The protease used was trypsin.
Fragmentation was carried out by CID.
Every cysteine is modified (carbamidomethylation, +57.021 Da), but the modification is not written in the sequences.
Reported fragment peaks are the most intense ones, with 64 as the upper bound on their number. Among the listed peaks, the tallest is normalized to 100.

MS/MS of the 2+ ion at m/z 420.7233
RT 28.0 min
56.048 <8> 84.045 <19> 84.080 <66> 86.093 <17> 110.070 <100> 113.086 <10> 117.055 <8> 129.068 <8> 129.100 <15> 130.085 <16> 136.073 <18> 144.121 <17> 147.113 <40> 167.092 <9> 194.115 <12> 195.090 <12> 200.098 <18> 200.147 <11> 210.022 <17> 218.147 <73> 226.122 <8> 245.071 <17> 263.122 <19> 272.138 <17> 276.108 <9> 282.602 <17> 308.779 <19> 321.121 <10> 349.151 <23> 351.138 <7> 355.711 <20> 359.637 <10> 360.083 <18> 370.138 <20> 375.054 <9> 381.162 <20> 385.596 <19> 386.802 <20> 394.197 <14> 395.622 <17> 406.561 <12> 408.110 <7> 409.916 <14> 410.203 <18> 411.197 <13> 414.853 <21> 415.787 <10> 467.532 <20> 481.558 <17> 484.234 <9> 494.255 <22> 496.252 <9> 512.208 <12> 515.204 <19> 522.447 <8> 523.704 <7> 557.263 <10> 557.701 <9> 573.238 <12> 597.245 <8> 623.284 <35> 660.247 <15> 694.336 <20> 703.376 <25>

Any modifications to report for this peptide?
No, nothing to report.

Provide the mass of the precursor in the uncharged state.
The expression (m/z − 1.00728) × 2 evaluates to 839.432 Da.

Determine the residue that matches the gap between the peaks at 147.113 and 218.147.
The two peaks differ by 71.034; this matches alanine (A), residue mass 71.037.

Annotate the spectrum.
147.113: y1 +K
218.147: y2 +A
703.376: y6
195.090: b2 +HG
381.162: b3 +W
494.255: b4 +L
623.284: b5 +E
694.336: b6 +A
130.085: y1-NH3
167.092: a2
84.045: imm. E-H2O
84.080: imm. K-NH3
110.070: imm. H

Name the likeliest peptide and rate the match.
  HGWLEAK	near certain, 99%